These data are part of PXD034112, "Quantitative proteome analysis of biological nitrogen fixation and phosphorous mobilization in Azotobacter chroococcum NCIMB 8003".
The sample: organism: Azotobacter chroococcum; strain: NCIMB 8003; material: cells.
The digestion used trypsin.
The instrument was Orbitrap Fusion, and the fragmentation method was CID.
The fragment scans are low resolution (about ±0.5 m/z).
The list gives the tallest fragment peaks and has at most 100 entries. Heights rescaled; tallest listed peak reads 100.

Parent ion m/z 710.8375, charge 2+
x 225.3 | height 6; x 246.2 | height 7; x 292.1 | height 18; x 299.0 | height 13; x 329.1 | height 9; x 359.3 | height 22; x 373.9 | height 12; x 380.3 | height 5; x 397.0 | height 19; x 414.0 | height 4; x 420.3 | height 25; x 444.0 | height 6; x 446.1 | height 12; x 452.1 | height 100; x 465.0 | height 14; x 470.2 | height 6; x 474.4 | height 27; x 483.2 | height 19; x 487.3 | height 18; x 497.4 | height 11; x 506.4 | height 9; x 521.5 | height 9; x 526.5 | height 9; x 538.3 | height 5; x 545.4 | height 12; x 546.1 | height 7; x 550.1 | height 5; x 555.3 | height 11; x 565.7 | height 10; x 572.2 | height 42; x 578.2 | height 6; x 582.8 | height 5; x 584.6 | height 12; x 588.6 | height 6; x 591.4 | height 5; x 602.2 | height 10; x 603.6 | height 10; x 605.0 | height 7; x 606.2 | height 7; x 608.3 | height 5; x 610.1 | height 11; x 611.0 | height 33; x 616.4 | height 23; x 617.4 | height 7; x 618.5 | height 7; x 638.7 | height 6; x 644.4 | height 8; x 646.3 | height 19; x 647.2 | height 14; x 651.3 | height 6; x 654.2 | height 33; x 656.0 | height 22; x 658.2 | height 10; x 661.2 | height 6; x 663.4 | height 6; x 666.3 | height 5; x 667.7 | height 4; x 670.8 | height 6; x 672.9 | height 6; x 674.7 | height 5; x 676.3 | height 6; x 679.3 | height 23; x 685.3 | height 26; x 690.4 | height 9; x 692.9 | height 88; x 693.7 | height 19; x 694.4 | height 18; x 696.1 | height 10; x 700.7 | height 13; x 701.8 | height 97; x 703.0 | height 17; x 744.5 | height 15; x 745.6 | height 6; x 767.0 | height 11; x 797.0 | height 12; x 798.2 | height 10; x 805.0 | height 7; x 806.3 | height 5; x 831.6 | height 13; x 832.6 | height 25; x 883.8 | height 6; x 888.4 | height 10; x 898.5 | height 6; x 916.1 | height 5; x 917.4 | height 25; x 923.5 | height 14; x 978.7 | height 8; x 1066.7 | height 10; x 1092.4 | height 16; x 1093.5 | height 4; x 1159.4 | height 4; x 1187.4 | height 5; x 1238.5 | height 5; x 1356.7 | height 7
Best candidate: EAQNM(ox)SQEQLAR (confidence 99%)
Chemical formula: C55H93N19O23S; Share of listed intensity explained: 25%; Measured neutral mass: 1419.660 Da; Order not shown by the fragments: N4-S6, A11-R12
Fragment annotation:
701.8 → parent-H2O^2+
572.2 → b5-H2O
611.0 → y10^2+
917.4 → b8-NH3
616.4 → y5
359.3 → y3
646.3 → y11^2+
487.3 → y4
744.5 → y6
329.1 → b3
246.2 → y2
617.4 → y5 13C
745.6 → y6 13C
470.2 → y4-NH3